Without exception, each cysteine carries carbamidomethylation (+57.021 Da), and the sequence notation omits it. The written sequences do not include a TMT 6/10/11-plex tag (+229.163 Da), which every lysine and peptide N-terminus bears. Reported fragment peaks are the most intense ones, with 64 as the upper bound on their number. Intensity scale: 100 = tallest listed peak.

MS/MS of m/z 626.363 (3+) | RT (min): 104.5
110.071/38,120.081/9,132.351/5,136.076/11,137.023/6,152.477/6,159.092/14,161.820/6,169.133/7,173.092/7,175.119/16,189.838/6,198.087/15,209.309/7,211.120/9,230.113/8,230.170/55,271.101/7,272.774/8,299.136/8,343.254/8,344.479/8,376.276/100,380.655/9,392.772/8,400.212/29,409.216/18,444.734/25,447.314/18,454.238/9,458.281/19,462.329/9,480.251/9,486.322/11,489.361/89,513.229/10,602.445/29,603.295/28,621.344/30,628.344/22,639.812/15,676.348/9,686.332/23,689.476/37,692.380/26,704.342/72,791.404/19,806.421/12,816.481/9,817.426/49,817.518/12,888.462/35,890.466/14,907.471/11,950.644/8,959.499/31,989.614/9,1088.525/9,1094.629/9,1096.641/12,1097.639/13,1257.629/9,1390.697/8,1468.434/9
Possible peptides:
- GGSGDTLAATQSLLK - 99%
Modifications: only the fixed ones; Monoisotopic mass: 1876.0671 Da; Matched intensity: 49%; Bonds covered: 9 of 14; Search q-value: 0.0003; Protein's organism: Felis catus
Fragment ions: 376.28 -> y1, 489.36 -> y2, 704.34 -> b6, 230.17 -> tag ion, 817.43 -> b7, 689.48 -> y4, 888.46 -> b8, 959.50 -> b9, 602.45 -> y3, 603.30 -> b5, 686.33 -> b6-H2O, 989.61 -> y7, 1257.63 -> b12-H2O, 676.35 -> a6, 230.11 -> int(TQ), 173.09 -> int(AT)

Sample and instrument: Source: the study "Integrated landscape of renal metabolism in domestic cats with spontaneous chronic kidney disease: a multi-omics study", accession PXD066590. Biological source: Felis catus. The sample: material: kidney medulla. The peptides come from proteins digested with trypsin. The measurements were made on Orbitrap Fusion Lumos.